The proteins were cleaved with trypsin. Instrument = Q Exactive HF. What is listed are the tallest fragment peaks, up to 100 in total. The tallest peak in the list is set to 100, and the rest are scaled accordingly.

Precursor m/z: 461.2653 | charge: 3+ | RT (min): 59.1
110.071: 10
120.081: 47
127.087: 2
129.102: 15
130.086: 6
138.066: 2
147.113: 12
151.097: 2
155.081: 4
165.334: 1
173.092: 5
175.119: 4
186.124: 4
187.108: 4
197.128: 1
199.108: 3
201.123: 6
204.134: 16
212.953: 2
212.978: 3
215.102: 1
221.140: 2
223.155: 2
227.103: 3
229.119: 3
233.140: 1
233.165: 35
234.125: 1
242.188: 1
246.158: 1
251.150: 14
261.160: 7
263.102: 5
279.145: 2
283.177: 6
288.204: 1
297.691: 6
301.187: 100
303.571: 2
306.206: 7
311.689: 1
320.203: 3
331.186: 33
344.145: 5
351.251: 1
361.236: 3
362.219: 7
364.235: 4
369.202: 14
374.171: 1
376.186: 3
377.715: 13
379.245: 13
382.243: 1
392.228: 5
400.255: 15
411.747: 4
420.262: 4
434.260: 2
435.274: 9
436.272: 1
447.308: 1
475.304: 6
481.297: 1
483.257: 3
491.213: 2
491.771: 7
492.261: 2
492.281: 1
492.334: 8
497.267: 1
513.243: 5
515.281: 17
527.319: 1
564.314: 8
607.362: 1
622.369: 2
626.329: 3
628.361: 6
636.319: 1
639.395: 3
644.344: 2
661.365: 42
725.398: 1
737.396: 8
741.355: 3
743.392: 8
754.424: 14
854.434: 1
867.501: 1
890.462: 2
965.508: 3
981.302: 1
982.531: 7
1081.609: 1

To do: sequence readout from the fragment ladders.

The neutral mass is 1380.774 Da for the 3+ precursor at m/z 461.2653.

y series read C-terminus first; origin at water plus a proton (19.018):
y1 147.113: +128.095 = K
y2 204.134: +57.021 = G
y3 301.187: +97.053 = P
y4 400.255: +99.068 = V
y5 515.281: +115.026 = D
y6 628.361: +113.080 = L/I
y7 743.392: +115.031 = D
y8 890.462: +147.070 = F
Intact peptide (MH+) less the final y ion: 491.32 = an open gap

b fragments, read from the N-terminus, starting with one proton (1.007):
b2 242.188: +241.181 = a gap that could be K + L/I
b3 379.245: +137.057 = H
b4 492.334: +113.089 = L/I
b5 639.395: +147.061 = F
b6 754.424: +115.029 = D
b7 867.501: +113.077 = L/I
b8 982.531: +115.030 = D
b9 1081.609: +99.078 = V
From the final b ion to the whole peptide (MH+ minus water): 282.16 = an open gap

What the steps support is <241.181>HLFDLDVPGK; they leave the rest open. L is written for L/I.

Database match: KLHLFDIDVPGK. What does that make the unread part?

241.181 Da is KL, whose residues add up to 241.179.
The peptide's calculated mass is 1380.777 Da.

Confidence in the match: 99%
Fragment assignments: 110.071 (imm(H)); 120.081 (imm(F)); 127.087 (PG-CO internal); 129.102 (y1-H2O); 130.086 (y1-NH3); 147.113 (y1); 151.097 (y3(2+)); 155.081 (PG internal); 186.124 (y2-H2O); 187.108 (y2-NH3); 197.128 (VP internal); 201.123 (DI-CO internal); 204.134 (y2); 215.102 (DV internal); 223.155 (LH-CO internal); 229.119 (DI internal); 233.165 (LF-CO internal); 242.188 (b2); 251.150 (LH internal); 261.160 (LF internal); 263.102 (FD internal); 283.177 (y3-H2O); 301.187 (y3); 311.689 (b5-NH3(2+)); 320.203 (b5(2+)); 344.145 (DID internal); 351.251 (a3); 361.236 (b3-H2O); 362.219 (b3-NH3); 364.235 (LHL internal); 369.202 (b6-NH3(2+)); 376.186 (LFD internal); 377.715 (b6(2+)); 379.245 (b3); 382.243 (y4-H2O); 400.255 (y4); 434.260 (b7(2+)); 475.304 (b4-NH3); 483.257 (b8-NH3(2+)); 491.213 (FDID internal); 491.771 (b8(2+)); 492.334 (b4); 497.267 (y5-H2O); 513.243 (HLFD internal); 515.281 (y5); 622.369 (b5-NH3); 628.361 (y6); 639.395 (b5); 737.396 (b6-NH3); 743.392 (y7); 754.424 (b6); 867.501 (b7); 890.462 (y8); 965.508 (b8-NH3); 982.531 (b8); 1081.609 (b9)